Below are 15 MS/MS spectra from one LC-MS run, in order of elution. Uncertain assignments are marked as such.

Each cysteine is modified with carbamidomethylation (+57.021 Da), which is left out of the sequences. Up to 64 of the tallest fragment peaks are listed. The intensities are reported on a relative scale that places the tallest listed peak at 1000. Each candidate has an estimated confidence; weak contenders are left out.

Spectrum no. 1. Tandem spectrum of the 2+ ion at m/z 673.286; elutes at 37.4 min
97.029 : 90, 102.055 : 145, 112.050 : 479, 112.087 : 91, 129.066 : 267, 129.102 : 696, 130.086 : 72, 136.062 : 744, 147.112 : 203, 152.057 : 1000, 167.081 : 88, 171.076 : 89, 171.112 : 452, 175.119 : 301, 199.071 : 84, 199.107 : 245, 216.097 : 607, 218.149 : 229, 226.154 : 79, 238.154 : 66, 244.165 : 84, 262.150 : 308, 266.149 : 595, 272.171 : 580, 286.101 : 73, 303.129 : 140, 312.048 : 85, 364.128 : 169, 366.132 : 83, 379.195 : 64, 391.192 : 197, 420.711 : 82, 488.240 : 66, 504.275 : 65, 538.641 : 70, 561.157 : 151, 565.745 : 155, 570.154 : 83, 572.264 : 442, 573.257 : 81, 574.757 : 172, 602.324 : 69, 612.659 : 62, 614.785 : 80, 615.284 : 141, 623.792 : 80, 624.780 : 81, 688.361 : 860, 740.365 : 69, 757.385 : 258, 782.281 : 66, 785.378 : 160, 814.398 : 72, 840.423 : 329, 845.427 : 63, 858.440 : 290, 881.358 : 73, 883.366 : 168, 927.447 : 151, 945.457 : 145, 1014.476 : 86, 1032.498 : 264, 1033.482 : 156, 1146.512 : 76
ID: TNSSTS[Phospho]PSLESR
Estimated probability: 99%
Explained peaks:
- 175.12: y1
- 262.15: y2
- 391.19: y3
- 504.28: y4
- 688.36: y6
- 216.10: b2
- 303.13: b3
- 757.39: y7-H3PO4
- 379.20: y7-H3PO4++
- 945.46: y9-H3PO4
- 1032.50: y10-H3PO4
- 199.07: b2-NH3
- 286.10: b3-NH3
- 102.06: Imm-E
- 112.09: Imm-R-NH3

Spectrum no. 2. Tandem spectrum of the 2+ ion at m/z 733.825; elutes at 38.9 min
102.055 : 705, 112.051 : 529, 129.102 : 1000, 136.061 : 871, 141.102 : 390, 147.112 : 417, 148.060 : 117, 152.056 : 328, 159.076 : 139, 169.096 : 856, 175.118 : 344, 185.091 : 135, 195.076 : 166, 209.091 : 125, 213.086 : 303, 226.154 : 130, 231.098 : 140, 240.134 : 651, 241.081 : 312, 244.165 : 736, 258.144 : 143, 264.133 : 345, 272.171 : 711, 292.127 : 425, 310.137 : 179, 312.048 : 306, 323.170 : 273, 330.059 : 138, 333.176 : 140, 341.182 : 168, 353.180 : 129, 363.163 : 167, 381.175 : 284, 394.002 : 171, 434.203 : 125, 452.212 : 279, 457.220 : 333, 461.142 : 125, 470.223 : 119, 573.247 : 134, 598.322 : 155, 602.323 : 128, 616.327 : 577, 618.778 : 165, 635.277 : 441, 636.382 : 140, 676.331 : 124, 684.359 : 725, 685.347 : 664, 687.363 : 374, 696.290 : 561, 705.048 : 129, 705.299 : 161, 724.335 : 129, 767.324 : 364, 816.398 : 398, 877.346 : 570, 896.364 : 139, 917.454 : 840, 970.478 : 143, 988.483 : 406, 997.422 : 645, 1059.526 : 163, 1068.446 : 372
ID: ET[Phospho]PAATEAPSSTPK
Estimated probability: 90%
Explained peaks:
- 147.11: y1
- 244.17: y2
- 616.33: y6
- 687.36: y7
- 816.40: y8
- 917.45: y9
- 988.48: y10
- 1059.53: y11
- 129.10: y1-H2O
- 226.15: y2-H2O
- 598.32: y6-H2O
- 970.48: y10-H2O
- 213.09: b2-H3PO4
- 310.14: b3-H3PO4
- 381.18: b4-H3PO4
- 461.14: b4-H2O
- 452.21: b5-H3PO4
- 102.06: a1
- 240.13: int. PAA
- 341.18: int. PAAT
- 470.22: int. PAATE

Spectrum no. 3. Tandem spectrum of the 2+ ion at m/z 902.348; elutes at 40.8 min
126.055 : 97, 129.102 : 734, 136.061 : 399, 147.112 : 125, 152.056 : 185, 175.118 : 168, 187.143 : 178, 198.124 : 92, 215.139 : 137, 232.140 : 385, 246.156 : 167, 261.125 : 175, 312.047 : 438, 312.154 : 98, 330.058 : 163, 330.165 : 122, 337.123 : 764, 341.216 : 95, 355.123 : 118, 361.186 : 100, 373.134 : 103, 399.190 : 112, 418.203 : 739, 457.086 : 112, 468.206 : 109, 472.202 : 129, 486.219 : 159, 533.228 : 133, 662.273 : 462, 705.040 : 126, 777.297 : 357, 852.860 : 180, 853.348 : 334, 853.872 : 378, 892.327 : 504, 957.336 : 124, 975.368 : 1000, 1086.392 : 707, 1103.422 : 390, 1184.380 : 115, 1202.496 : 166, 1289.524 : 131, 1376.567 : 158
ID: ITDSSVQT[Phospho]DDEDGEGR
Estimated probability: 99%
Explained peaks:
- 175.12: y1
- 232.14: y2
- 361.19: y3
- 418.20: y4
- 533.23: y5
- 662.27: y6
- 777.30: y7
- 892.33: y8
- 215.14: b2
- 330.17: b3
- 975.37: y9-H3PO4
- 1103.42: y10-H3PO4
- 1184.38: y10-NH3
- 1202.50: y11-H3PO4
- 1289.52: y12-H3PO4
- 312.15: b3-H2O
- 399.19: b4-H2O
- 486.22: b5-H2O
- 187.14: a2

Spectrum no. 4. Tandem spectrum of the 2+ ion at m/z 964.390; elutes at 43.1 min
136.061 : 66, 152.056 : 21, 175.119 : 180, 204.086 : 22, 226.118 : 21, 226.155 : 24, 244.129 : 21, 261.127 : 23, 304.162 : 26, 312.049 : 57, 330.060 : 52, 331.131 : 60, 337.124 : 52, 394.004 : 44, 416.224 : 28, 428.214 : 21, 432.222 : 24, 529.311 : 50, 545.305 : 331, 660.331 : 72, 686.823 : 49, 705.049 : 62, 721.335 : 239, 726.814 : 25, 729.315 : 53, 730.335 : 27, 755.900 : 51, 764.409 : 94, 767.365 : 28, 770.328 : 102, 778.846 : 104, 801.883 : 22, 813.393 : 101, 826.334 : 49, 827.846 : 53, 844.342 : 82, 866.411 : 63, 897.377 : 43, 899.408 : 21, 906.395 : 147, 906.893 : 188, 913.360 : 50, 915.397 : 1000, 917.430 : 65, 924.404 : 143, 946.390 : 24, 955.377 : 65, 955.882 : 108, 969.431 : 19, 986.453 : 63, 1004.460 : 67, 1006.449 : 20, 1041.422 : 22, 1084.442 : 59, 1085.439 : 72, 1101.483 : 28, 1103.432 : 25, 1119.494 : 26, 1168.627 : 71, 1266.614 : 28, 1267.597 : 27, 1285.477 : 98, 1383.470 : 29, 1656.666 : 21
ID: GTDDSPRDS[Phospho]QEDLQER
Estimated probability: 55%
Other candidates: GTDDS[Phospho]PRDSQEDLQER (40%)
Explained peaks (top candidate):
- 175.12: y1
- 304.16: y2
- 432.22: y3
- 545.31: y4
- 660.33: y5
- 917.43: y7
- 1084.44: y8
- 726.81: y11++
- 770.33: y12++
- 827.85: y13++
- 729.32: b7
- 844.34: b8
- 1383.47: b12
- 899.41: y7-H2O
- 986.45: y8-H3PO4
- 1101.48: y9-H3PO4
- 721.34: y12-H3PO4++
- 778.85: y13-H3PO4++
- 826.33: b8-H2O
- 913.36: b9-H3PO4
- 1041.42: b10-H3PO4
- 1285.48: b12-H3PO4
- 915.40: precursor-H3PO4++
- 955.38: precursor-H2O++
- 955.88: precursor-NH3++
- 1085.44: y8 iso1

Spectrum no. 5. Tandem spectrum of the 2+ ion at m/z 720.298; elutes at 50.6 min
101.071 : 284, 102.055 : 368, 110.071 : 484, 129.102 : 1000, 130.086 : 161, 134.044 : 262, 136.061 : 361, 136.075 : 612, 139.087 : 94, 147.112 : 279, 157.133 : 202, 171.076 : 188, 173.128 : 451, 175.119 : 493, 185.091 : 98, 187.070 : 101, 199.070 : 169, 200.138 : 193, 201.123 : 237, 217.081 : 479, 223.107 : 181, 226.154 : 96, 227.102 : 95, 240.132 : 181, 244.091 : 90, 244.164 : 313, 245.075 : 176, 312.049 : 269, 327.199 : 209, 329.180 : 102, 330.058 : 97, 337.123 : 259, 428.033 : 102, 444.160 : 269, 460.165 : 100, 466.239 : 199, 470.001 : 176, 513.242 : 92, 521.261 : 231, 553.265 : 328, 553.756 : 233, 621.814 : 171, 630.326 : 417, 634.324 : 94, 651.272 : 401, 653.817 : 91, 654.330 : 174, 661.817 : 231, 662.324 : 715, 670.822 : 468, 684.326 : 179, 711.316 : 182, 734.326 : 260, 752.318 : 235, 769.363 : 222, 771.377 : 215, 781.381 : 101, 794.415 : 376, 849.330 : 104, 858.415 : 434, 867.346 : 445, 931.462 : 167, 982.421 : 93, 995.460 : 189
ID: TDENIDTPET[Phospho]PK
Estimated probability: 99%
Explained peaks:
- 147.11: y1
- 244.16: y2
- 651.27: y5
- 752.32: y6
- 867.35: y7
- 217.08: b2
- 460.17: b4
- 129.10: y1-H2O
- 130.09: y1-NH3
- 226.15: y2-H2O
- 327.20: y3-H3PO4
- 769.36: y7-H3PO4
- 849.33: y7-H2O
- 199.07: b2-H2O
- 102.06: Imm-E

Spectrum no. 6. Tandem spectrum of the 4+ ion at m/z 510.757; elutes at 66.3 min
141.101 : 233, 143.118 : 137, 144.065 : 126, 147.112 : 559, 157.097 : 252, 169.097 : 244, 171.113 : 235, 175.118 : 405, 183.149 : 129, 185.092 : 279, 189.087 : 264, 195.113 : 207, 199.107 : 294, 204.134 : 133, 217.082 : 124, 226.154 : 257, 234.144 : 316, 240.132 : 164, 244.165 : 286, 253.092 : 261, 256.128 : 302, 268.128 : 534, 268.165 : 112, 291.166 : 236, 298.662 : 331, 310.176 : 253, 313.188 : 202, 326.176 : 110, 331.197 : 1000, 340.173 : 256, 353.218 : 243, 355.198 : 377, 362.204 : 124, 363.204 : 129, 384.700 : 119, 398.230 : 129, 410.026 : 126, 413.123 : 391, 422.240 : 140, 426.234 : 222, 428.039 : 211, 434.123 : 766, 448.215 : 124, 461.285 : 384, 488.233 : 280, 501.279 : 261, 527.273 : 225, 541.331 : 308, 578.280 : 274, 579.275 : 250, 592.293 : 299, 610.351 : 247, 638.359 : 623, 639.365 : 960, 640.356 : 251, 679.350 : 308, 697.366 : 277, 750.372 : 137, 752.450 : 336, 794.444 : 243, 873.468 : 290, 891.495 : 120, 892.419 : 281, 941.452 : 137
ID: SPAVATSTAAPPPPSS[Phospho]PLPSK
Estimated probability: 90%
Other candidates: SPAVATSTAAPPPPS[Phospho]SPLPSK (10%)
Explained peaks (top candidate):
- 147.11: y1
- 234.14: y2
- 331.20: y3
- 541.33: y5
- 892.42: y8
- 592.29: y11++
- 185.09: b2
- 256.13: b3
- 355.20: b4
- 426.23: b5
- 313.19: y3-H2O
- 610.35: y6-H3PO4
- 794.44: y8-H3PO4
- 891.50: y9-H3PO4
- 157.10: a2
- 240.13: int. AAP
- 268.17: int. PAV
- 363.20: int. APPP

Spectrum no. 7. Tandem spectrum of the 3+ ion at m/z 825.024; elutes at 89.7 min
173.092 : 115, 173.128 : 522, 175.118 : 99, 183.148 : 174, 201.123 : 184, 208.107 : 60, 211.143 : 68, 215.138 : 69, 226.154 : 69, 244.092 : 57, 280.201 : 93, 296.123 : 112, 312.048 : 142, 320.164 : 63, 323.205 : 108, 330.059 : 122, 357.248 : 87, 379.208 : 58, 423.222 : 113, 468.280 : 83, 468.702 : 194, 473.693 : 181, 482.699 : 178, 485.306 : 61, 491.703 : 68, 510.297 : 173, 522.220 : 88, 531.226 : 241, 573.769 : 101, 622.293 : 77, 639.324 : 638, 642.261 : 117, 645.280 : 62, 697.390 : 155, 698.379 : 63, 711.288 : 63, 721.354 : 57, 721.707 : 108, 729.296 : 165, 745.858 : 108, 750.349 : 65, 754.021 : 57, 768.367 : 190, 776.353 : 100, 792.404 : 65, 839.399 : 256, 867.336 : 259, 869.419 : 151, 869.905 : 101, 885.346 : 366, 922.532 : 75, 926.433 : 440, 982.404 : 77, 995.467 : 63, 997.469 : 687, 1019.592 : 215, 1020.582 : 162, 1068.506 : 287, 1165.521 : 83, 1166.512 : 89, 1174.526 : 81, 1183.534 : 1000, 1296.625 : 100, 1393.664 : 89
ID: TAACHTSSS[Phospho]PPIDAASAEPYGFR
Estimated probability: 65%
Other candidates: TAACHTSS[Phospho]SPPIDAASAEPYGFR (30%)
Explained peaks (top candidate):
- 175.12: y1
- 379.21: y3
- 639.32: y5
- 320.16: y5++
- 768.37: y6
- 839.40: y7
- 926.43: y8
- 997.47: y9
- 1068.51: y10
- 1183.53: y11
- 1296.63: y12
- 1393.66: y13
- 745.86: y14++
- 173.09: b2
- 642.26: b6
- 729.30: b7
- 622.29: y5-NH3
- 750.35: y6-H2O
- 1165.52: y11-H2O
- 1166.51: y11-NH3
- 711.29: b7-H2O
- 885.35: b9-H3PO4
- 982.40: b10-H3PO4
- 491.70: b10-H3PO4++
- 183.15: int. PI-CO
- 211.14: int. PI
- 423.22: int. PPID

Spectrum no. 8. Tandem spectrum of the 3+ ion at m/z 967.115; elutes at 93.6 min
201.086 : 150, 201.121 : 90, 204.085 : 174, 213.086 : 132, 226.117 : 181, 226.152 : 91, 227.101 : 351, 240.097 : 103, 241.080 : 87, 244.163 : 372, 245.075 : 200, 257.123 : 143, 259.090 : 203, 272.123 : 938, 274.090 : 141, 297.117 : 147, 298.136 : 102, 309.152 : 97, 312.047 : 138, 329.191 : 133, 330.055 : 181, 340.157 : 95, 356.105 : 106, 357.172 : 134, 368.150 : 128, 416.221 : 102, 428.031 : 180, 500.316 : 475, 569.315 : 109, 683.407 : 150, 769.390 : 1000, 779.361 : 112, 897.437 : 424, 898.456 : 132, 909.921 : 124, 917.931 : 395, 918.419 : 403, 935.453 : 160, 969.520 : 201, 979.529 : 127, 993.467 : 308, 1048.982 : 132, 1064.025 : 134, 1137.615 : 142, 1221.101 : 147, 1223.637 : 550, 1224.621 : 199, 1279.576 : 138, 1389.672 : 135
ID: AAEAGGAEEQYGFLTT[Phospho]PTKQPGAQSPGR
Estimated probability: 55%
Other candidates: AAEAGGAEEQY[Phospho]GFLTTPTKQPGAQSPGR (15%); AAEAGGAEEQYGFLT[Phospho]TPTKQPGAQSPGR (15%)
Explained peaks (top candidate):
- 329.19: y3
- 416.22: y4
- 769.39: y8
- 897.44: y9
- 1223.64: y12
- 993.47: y18++
- 272.12: b3
- 1048.98: y19-NH3++
- 226.12: int. PGA
- 257.12: int. GAQ

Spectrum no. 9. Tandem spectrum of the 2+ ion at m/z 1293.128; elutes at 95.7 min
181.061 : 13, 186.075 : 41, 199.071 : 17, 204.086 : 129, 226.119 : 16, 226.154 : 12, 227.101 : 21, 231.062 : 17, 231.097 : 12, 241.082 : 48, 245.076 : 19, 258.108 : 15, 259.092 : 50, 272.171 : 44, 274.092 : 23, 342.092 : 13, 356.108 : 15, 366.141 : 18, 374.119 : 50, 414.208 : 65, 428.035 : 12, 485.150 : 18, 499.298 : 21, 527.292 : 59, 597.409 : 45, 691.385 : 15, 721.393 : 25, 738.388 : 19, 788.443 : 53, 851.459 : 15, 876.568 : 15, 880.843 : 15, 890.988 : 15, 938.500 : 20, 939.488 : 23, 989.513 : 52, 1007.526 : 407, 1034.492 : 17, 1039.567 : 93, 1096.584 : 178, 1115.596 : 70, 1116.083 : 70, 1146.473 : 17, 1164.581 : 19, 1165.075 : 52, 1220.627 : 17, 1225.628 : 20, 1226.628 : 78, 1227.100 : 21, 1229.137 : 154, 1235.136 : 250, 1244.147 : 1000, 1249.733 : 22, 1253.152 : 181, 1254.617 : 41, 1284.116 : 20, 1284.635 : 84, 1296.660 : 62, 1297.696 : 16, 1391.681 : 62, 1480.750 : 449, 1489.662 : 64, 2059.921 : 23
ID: AADRLPNLSS[Phospho]PSAEGPPGPPPGPAPR
Estimated probability: 99%
Explained peaks:
- 272.17: y2
- 691.39: y7
- 788.44: y8
- 1039.57: y11
- 1096.58: y12
- 1225.63: y13
- 1296.66: y14
- 1480.75: y16
- 1164.58: y23++
- 258.11: b3
- 414.21: b4
- 527.29: b5
- 738.39: b7
- 938.50: b9
- 1489.66: b14
- 1115.60: y23-H3PO4++
- 1007.53: b10-H3PO4
- 1391.68: b14-H3PO4
- 499.30: a5
- 1244.15: precursor-H3PO4++
- 1284.12: precursor-H2O++
- 226.12: int. GPA

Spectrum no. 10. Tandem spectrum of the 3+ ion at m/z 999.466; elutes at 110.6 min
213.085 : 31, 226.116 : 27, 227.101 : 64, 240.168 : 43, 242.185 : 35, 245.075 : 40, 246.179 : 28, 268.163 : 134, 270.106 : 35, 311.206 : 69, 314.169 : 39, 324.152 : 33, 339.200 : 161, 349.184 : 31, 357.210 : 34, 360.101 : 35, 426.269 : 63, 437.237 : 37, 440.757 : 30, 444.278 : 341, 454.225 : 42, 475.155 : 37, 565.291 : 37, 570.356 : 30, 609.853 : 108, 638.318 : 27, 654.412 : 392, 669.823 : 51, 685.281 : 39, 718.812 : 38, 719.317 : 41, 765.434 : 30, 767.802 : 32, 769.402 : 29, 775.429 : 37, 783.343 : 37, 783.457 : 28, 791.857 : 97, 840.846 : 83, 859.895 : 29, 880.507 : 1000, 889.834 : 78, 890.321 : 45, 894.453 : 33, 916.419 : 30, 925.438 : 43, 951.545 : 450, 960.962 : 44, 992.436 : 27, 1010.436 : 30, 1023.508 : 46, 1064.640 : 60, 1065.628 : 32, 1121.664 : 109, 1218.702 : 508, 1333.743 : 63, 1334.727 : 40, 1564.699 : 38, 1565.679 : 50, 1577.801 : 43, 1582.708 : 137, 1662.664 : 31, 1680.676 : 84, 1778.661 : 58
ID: AELKKGS[Phospho]SEES[Phospho]LDEDPGLAPEPLPTVK
Estimated probability: 50%
Other candidates: AELKKGS[Phospho]S[Phospho]EESLDEDPGLAPEPLPTVK (35%); AELKKGSS[Phospho]EES[Phospho]LDEDPGLAPEPLPTVK (15%)
Explained peaks (top candidate):
- 246.18: y2
- 444.28: y4
- 654.41: y6
- 783.46: y7
- 880.51: y8
- 440.76: y8++
- 951.55: y9
- 1218.70: y12
- 609.85: y12++
- 1577.80: y15
- 314.17: b3
- 570.36: b5
- 767.80: b13++
- 1778.66: b15
- 889.83: b15++
- 426.27: y4-H2O
- 992.44: b9-H2O
- 718.81: b13-H3PO4++
- 1680.68: b15-H3PO4
- 840.85: b15-H3PO4++
- 213.09: int. DP
- 227.10: int. PE
- 242.19: int. LK
- 245.08: int. DE
- 268.16: int. PGL
- 270.11: int. DPG
- 324.15: int. PEP
- 339.20: int. PGLA
- 360.10: int. DED
- 437.24: int. PEPL
- 565.29: int. PGLAPE
- 719.32: b13-H3PO4++ iso1

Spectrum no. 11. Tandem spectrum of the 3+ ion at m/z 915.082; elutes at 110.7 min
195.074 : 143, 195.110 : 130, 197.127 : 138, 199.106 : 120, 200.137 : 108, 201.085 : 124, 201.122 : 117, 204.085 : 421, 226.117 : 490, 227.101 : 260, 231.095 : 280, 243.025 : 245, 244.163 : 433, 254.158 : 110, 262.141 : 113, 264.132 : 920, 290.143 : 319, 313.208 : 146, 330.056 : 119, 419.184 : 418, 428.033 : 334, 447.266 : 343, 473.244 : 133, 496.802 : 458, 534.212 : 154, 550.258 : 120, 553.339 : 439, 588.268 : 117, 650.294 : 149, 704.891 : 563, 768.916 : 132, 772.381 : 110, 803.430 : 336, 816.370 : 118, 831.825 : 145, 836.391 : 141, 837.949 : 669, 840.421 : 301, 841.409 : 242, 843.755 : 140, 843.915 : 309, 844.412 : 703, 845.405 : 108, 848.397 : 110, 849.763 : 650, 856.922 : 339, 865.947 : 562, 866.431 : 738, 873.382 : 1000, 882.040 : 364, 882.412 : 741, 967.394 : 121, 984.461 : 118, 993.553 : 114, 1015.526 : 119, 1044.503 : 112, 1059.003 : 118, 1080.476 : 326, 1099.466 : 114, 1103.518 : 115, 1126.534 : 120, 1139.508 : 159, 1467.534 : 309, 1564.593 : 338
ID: RRPTPATLVLTSDQS[Phospho]S[Phospho]PEIDEDR
Estimated probability: 99%
Explained peaks:
- 290.14: y2
- 419.18: y3
- 534.21: y4
- 873.38: y7
- 313.21: b2
- 447.27: b8++
- 496.80: b9++
- 553.34: b10++
- 704.89: b13++
- 768.92: b14++
- 984.46: b17++
- 803.43: b15-H3PO4++
- 843.92: b15-NH3++
- 882.41: precursor-H3PO4+++

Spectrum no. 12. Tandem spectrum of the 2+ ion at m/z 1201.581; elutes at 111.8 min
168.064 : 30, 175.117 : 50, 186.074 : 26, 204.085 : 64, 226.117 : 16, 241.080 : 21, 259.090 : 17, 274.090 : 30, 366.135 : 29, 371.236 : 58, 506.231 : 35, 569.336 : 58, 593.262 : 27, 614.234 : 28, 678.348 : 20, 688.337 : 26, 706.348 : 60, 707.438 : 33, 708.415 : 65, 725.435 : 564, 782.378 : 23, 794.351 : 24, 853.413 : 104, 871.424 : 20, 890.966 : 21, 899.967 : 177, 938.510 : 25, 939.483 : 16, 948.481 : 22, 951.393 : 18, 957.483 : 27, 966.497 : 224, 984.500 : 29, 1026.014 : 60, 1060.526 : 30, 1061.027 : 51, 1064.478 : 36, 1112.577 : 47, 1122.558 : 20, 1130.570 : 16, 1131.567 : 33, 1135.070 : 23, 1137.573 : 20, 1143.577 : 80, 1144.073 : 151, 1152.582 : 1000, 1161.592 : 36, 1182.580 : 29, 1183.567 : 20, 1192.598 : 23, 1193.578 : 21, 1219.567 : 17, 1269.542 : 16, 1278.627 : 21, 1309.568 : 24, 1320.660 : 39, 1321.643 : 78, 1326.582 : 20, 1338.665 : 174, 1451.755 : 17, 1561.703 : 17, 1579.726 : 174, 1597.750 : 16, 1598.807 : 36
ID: ALS[Phospho]HDSIFIPESGQDPTRPVR
Estimated probability: 98%
Explained peaks:
- 175.12: y1
- 371.24: y3
- 725.44: y6
- 1112.58: y10
- 1338.67: y12
- 1451.76: y13
- 1598.81: y14
- 899.97: y16++
- 957.48: y17++
- 1026.01: y18++
- 951.39: b8
- 1064.48: b9
- 707.44: y6-H2O
- 708.42: y6-NH3
- 1320.66: y12-H2O
- 1321.64: y12-NH3
- 890.97: y16-H2O++
- 948.48: y17-H2O++
- 1060.53: y19-H3PO4++
- 506.23: b5-H3PO4
- 593.26: b6-H3PO4
- 706.35: b7-H3PO4
- 853.41: b8-H3PO4
- 966.50: b9-H3PO4
- 1192.60: b11-H3PO4
- 1579.73: b15-H3PO4
- 1152.58: precursor-H3PO4++
- 614.23: int. PESGQD
- 1061.03: y19-H3PO4++ iso1

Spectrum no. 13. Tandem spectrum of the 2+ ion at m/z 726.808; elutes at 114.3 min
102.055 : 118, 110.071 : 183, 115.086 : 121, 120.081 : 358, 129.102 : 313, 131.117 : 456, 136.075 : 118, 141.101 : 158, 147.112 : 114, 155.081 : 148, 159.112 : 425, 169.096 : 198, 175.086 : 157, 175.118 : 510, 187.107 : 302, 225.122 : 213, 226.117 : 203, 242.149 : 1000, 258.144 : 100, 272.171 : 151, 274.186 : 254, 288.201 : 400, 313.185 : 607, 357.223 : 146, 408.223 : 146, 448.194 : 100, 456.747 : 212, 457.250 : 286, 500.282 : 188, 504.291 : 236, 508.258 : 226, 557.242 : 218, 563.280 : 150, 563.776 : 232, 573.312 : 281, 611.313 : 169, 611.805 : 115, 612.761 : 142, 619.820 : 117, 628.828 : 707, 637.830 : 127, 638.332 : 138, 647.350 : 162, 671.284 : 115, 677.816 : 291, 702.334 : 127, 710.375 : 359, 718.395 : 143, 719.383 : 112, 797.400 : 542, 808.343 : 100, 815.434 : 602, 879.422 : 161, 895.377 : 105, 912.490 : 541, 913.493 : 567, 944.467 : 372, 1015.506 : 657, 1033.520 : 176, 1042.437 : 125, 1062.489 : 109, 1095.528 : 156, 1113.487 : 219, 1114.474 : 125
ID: LQAFSHS[Phospho]FS[Phospho]IR
Estimated probability: 80%
Other candidates: LQAFS[Phospho]HSFS[Phospho]IR (15%)
Explained peaks (top candidate):
- 175.12: y1
- 288.20: y2
- 242.15: b2
- 313.19: b3
- 357.22: y3-H3PO4
- 504.29: y4-H3PO4
- 671.28: y5-H3PO4
- 808.34: y6-H3PO4
- 895.38: y7-H3PO4
- 448.19: y7-H3PO4++
- 1042.44: y8-H3PO4
- 1113.49: y9-H3PO4
- 557.24: y9-H3PO4++
- 225.12: b2-NH3
- 677.82: precursor-H3PO4++
- 110.07: Imm-H
- 120.08: Imm-F

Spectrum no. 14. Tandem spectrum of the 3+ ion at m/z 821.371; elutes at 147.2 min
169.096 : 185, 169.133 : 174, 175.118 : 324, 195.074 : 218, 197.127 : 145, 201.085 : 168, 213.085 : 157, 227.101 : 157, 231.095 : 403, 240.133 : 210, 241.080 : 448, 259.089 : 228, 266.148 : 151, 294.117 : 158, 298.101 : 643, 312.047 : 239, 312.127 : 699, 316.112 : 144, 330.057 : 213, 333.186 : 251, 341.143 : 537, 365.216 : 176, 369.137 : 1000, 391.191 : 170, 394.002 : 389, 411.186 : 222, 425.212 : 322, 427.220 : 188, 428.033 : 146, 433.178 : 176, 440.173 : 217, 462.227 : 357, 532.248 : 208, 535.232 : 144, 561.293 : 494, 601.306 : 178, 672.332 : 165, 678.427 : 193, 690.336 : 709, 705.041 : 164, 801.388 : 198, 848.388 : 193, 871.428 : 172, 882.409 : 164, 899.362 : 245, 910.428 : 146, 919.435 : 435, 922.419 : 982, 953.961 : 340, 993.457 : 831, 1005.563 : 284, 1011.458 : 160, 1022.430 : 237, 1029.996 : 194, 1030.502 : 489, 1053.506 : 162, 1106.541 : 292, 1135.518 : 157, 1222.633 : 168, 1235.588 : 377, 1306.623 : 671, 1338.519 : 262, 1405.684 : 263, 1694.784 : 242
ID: EEGAAPS[Phospho]PTHVAELATMEVESAR
Estimated probability: 90%
Other candidates: EEGAAPSPT[Phospho]HVAELATMEVESAR (10%)
Explained peaks (top candidate):
- 175.12: y1
- 333.19: y3
- 462.23: y4
- 561.29: y5
- 690.34: y6
- 411.19: y7++
- 922.42: y8
- 993.46: y9
- 1106.54: y10
- 1235.59: y11
- 1306.62: y12
- 1405.68: y13
- 259.09: b2
- 316.11: b3
- 672.33: y6-H2O
- 953.96: y18-H3PO4++
- 1053.51: y21-H3PO4++
- 241.08: b2-H2O
- 298.10: b3-H2O
- 369.14: b4-H2O
- 440.17: b5-H2O
- 1338.52: b13-H2O
- 231.10: a2
- 169.10: int. AP
- 201.09: int. AE
- 240.13: int. AAP

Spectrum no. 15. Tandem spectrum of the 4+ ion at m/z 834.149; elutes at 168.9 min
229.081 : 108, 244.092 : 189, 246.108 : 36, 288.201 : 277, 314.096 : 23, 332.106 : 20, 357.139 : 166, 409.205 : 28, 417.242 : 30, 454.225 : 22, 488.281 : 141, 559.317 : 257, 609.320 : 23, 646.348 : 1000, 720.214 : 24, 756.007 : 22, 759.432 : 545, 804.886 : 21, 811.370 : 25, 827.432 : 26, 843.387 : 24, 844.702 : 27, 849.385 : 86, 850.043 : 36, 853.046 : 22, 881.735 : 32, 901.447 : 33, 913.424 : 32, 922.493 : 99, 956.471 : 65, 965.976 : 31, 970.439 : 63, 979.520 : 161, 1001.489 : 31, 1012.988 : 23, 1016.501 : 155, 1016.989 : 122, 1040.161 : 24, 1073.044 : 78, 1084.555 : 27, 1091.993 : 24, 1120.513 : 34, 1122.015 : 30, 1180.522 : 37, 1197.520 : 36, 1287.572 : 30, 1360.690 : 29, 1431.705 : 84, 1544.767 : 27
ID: M[Oxidation]SQVSPTQADQLTEEQIAEFKEAFSLFDK
Estimated probability: 90%
Explained peaks:
- 409.21: y3
- 609.32: y5
- 827.43: y7
- 956.47: y8
- 1084.56: y9
- 1360.69: y11
- 454.23: y11+++
- 1431.71: y12
- 901.45: y15++
- 965.98: y16++
- 1016.50: y17++
- 1073.04: y18++

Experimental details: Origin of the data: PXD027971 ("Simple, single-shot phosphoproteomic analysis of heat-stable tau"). Species in the dataset: Macaca mulatta and Rattus norvegicus. The sample: material: dorsolateral prefrontal cortex; time: 25.3 years of age; age group: aged; extract: heat-stable fraction, TiO2 phosphopeptide enrichment. Proteins were subjected to digestion with trypsin. Recorded on Q Exactive.